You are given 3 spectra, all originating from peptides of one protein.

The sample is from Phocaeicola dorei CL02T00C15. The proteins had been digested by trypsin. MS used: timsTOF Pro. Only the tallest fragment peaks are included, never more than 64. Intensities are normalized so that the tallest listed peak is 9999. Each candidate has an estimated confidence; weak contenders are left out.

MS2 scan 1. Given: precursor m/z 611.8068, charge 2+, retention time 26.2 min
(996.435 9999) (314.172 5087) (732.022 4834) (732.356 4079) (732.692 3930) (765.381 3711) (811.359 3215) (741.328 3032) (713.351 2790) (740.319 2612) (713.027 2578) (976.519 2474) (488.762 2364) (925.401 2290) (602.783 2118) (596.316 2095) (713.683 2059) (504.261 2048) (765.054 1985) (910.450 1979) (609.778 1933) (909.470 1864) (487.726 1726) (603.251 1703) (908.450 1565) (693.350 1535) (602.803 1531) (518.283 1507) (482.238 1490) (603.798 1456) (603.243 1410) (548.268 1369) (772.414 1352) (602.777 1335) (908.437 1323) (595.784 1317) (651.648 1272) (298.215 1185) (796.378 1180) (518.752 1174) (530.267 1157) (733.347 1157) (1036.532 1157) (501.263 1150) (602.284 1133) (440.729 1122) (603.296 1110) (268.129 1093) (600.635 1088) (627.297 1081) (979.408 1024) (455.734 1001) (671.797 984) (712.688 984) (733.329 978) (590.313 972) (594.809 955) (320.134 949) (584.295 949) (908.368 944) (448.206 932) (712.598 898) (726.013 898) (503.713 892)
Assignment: IIANAEESGYR
Conf.: 99%
Peak assignments: 298.22 (b3), 482.24 (y4), 602.80 (parent-H2O²⁺), 603.30 (parent-NH3²⁺), 603.80 (parent-NH3²⁺ 13C), 740.32 (y6), 811.36 (y7), 908.37 (y8-NH3), 925.40 (y8), 979.41 (y9-NH3), 996.44 (y9)

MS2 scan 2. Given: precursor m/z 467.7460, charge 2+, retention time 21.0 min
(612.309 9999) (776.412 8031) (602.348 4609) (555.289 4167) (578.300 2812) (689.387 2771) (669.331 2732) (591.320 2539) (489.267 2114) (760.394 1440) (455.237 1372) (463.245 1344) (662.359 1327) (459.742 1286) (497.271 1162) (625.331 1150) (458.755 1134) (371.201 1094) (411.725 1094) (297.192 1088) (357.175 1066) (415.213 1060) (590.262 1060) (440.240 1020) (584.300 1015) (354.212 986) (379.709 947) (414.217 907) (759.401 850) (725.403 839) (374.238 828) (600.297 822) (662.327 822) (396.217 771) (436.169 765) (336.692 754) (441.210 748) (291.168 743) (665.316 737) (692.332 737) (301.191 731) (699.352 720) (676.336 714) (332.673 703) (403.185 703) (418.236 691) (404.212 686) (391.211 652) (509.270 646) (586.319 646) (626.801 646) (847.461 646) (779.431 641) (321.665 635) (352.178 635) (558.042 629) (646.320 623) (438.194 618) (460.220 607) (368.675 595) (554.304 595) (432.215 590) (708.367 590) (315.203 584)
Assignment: SASSIDQVK
Conf.: 99%
Peak assignments: 357.18 (internal IDQ), 374.24 (y3), 379.71 (y7-H2O²⁺), 403.19 (internal SSID), 489.27 (y4), 602.35 (y5), 689.39 (y6), 759.40 (y7-NH3), 776.41 (y7), 847.46 (y8)

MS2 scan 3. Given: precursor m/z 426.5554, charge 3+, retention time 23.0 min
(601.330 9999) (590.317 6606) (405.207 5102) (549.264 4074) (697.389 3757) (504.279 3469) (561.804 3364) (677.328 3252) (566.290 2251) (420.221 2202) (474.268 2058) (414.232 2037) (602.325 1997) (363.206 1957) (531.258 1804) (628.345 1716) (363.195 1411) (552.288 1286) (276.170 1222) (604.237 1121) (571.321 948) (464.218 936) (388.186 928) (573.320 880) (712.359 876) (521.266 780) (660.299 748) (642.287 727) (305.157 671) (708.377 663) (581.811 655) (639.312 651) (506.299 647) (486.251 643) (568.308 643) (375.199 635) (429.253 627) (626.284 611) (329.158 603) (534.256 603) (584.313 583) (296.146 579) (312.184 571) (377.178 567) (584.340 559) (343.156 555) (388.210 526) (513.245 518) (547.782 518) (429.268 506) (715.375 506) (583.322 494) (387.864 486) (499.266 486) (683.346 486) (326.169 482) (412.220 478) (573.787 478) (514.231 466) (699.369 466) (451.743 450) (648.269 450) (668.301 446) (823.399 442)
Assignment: KGSFEQPVETR
Conf.: 99%
Peak assignments: 276.17 (y2), 326.17 (internal PVE), 388.19 (y3-NH3), 405.21 (y3), 420.22 (b4), 504.28 (y4), 531.26 (b5-H2O), 549.26 (b5), 583.32 (y5-H2O), 584.31 (y5-NH3), 601.33 (y5), 660.30 (b6-NH3), 677.33 (b6), 712.36 (y6-NH3)

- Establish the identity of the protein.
  Peptidylprolyl isomerase (CE91St7_28720, A0A076IK43).

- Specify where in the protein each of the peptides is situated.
  KGSFEQPVETR (248-258), IIANAEESGYR (497-507), SASSIDQVK (596-604).

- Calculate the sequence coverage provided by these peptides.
  The peptides cover 31 of the 710 residues, i.e. 4%.